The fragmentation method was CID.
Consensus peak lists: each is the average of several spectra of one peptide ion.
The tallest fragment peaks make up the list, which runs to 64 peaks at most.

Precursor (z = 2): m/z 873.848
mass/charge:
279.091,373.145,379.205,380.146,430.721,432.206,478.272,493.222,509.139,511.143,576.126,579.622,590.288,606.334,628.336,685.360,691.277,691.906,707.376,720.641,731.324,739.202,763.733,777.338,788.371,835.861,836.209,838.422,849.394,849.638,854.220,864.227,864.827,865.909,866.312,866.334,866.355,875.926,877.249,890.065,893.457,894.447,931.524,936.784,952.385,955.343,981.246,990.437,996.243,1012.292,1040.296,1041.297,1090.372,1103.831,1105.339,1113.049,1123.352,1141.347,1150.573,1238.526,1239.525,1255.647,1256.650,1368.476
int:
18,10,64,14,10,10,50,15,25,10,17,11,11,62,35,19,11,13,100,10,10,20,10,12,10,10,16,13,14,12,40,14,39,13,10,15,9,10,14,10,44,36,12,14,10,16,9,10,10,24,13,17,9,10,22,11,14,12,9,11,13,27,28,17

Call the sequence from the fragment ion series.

With a charge of 2+, the precursor at m/z 873.848 amounts to 1745.681 Da as a neutral molecule.

Start at 19.018 (water plus a proton) and follow the y series from the C-terminus:
y? 379.205: +360.187 = a gap, not read here
y? 478.272: +99.067 = V
y? 606.334: +128.062 = Q
y? 707.376: +101.042 = T
y? 893.457: +186.081 = W
y? 1238.526: +345.069 = a gap, not read here
Last y -> MH+ (whole peptide): 508.16 = a gap, not read here

In the b series, reading runs from the N-terminus and begins at a proton (1.007):
b2 279.091: +278.084 = a gap that could be D + Y, or M + M(+15.99)
b4 509.139: +230.048 = perhaps D + D
b6 739.202: +230.063 = perhaps D + D
b7 854.220: +115.018 = D
b8 1040.296: +186.076 = W
b9 1141.347: +101.051 = T
b11 1368.476: +227.129 = a gap that could be A + R, or L/I + N, or Q + V
Subtracting water and the last b ion from MH+: 360.20 = a gap, not read here

What the steps support is {278.084}{230.048}{230.063}DWTQV{360.187}; they leave the rest open.

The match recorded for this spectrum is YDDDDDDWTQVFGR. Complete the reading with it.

278.084: YD, 278.090 by calculation
230.048: DD, 230.054 by calculation
230.063: DD, 230.054 by calculation
360.187: FGR, 360.191 by calculation
Peptide mass: 1745.681 Da (calculated).

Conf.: 0.99
Identified fragments:
279.091: b2
379.205: y3
478.272: y4
509.139: b4
606.334: y5
707.376: y6
739.202: b6
836.209: b7-H2O
854.220: b7
864.827: precursor-H2O^2
893.457: y7
894.447: y7+i
1012.292: a8
1040.296: b8
1041.297: b8+i
1123.352: b9-H2O
1141.347: b9
1238.526: y10
1239.525: y10+i
1368.476: b11